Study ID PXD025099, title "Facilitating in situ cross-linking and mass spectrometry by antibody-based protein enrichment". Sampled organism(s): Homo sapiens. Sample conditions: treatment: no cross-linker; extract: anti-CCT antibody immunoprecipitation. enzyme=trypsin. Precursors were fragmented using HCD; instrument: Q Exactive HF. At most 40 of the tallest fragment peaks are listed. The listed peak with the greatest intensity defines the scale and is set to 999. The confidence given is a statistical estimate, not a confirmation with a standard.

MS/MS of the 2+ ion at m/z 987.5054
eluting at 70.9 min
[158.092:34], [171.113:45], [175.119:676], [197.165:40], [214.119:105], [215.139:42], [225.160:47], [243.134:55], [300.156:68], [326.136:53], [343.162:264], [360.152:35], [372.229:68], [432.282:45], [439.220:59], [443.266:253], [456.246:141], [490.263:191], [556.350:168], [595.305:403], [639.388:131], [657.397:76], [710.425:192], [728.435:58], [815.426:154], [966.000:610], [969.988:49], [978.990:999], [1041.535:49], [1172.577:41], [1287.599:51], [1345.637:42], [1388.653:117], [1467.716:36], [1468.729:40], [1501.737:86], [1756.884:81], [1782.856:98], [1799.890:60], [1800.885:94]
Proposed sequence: (carb)-GIEILTDMSRPVELSDR 0.35
Observed mass: 1972.996 Da
Peak annotations: 158.092 is y(1)-NH3, 175.119 is y(1), 214.119 is b(2), 215.139 is int LT, 243.134 is int IE, 343.162 is b(3), 360.152 is y(3)-NH3, 456.246 is b(4), 490.263 is y(4), 595.305 is y(10)^2+, 815.426 is y(7), 978.990 is prec-NH3^2+, 1041.535 is y(9)-NH3, 1172.577 is y(10)-NH3, 1287.599 is y(11)-NH3, 1388.653 is y(12)-NH3, 1467.716 is b(13)-NH3, 1468.729 is b(13)-NH3 M+1, 1501.737 is y(13)-NH3, 1782.856 is b(16)-NH3, 1799.890 is b(16), 1800.885 is b(16) M+1